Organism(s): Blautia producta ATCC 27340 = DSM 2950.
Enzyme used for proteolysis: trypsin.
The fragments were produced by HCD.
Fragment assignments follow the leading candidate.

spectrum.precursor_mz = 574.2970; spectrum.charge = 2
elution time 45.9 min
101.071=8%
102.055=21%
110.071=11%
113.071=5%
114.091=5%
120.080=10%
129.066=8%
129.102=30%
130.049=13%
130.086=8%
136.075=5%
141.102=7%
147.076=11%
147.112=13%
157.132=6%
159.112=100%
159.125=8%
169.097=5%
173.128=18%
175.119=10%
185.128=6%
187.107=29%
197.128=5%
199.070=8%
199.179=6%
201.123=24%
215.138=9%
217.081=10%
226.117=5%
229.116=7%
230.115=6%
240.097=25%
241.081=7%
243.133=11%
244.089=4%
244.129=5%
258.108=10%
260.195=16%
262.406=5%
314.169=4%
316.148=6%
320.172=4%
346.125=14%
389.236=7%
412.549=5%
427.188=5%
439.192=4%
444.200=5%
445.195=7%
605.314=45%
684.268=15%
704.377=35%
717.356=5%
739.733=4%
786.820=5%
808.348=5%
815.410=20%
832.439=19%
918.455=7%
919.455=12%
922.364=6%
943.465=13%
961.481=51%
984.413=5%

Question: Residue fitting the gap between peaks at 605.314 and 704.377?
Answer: The distance between the peaks is 99.063, which fits the residue mass of valine (V), 99.068.

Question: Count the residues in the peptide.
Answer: Its length is 10 residues.

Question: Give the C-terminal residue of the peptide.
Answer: Residue: lysine (K).

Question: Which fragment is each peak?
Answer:
147.112 → y1 +K
260.195 → y2 +L
389.236 → y3 +E
605.314 → y5 +SE
704.377 → y6 +V
832.439 → y7 +Q
961.481 → y8 +E
187.107 → b2 +SV
316.148 → b3 +E
444.200 → b4 +Q
129.102 → y1-H2O
130.086 → y1-NH3
815.410 → y7-NH3
943.465 → y8-H2O
169.097 → b2-H2O
159.112 → a2
199.070 → int(SE-H2O)
201.123 → int(VE-CO)
215.138 → int(EL-CO)
217.081 → int(SE)
229.116 → int(VE)
230.115 → int(EQ-CO)
240.097 → int(EQ-H2O)
243.133 → int(EL)
258.108 → int(EQ)
346.125 → int(SEE)
101.071 → imm. Q
102.055 → imm. E

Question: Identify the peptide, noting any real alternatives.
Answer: SVEQVSEELK (99%)

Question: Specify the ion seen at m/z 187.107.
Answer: The ion at m/z 187.107 is b2, corresponding to the first 2 residues (SV), charge 1+.

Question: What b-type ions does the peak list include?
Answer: b2, b3 and b4.